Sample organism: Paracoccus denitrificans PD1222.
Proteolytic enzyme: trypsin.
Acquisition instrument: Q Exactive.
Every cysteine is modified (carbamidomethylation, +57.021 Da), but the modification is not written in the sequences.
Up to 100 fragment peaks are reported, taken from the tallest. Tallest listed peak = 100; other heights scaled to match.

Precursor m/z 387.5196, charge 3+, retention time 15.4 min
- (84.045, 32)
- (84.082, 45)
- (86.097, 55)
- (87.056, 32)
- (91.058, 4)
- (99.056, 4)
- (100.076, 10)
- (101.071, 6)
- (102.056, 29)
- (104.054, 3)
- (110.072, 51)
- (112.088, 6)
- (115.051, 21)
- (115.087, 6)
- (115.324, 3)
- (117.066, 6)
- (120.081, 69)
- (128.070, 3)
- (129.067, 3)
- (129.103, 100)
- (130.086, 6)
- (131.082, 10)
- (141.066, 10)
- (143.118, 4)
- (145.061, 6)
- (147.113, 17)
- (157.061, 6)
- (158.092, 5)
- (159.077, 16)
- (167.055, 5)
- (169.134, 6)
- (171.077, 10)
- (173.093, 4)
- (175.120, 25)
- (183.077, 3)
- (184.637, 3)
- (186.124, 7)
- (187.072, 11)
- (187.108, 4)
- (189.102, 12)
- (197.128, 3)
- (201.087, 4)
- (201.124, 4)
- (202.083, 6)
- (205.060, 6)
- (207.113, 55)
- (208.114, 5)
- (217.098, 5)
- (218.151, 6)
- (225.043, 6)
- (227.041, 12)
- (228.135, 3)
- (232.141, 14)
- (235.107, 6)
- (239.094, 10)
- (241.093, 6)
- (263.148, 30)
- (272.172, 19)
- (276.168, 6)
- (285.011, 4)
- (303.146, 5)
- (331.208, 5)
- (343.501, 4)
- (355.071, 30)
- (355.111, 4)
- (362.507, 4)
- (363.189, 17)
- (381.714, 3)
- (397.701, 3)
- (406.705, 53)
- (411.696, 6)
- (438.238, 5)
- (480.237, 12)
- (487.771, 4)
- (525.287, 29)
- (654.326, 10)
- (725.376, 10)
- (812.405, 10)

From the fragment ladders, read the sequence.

Precursor: m/z 387.5196; charge: 3+; neutral mass: 1159.537 Da.

We read the y series from the C-terminus, starting from water plus a proton (19.018):
y1 175.120: +156.102 = R
y2 232.141: +57.021 = G
y3 331.208: +99.067 = V
y5 525.287: +194.079 = a gap that could be G + H
y6 654.326: +129.039 = E
y7 725.376: +71.050 = A
y8 812.405: +87.029 = S
How far from the last y ion to MH+? 348.14 = an open gap

The b ladder begins at 1.007 (a proton) and is read from the N-terminus:
b? 115.051: +114.044 = possibly N, or G + G
b? 202.083: +87.032 = S

Given the precursor mass, the b ion at 202.083 and the y ion at 812.405 break bonds that are 147.06 apart: F

These singly charged ions give only part of the sequence: {114.044}SFSAE{194.079}VGR.

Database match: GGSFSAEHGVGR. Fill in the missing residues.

114.044 = GG (calculated 114.043)
194.079 = HG (calculated 194.080)
Total: 1159.537 Da calculated, 1159.537 Da from the precursor.

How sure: 99%
Assigned peaks:
mz,ion
84.045,imm(E-H2O)
87.056,a2
102.056,imm(E)
110.072,imm(H)
112.088,imm(R-NH3)
115.051,b2
120.081,imm(F)
158.092,y1-NH3
175.120,y1
202.083,b3
232.141,y2
263.148,y5++
331.208,y3
363.189,y7++
397.701,y8-H2O++
406.705,y8++
480.237,y9++
525.287,y5
654.326,y6
725.376,y7
812.405,y8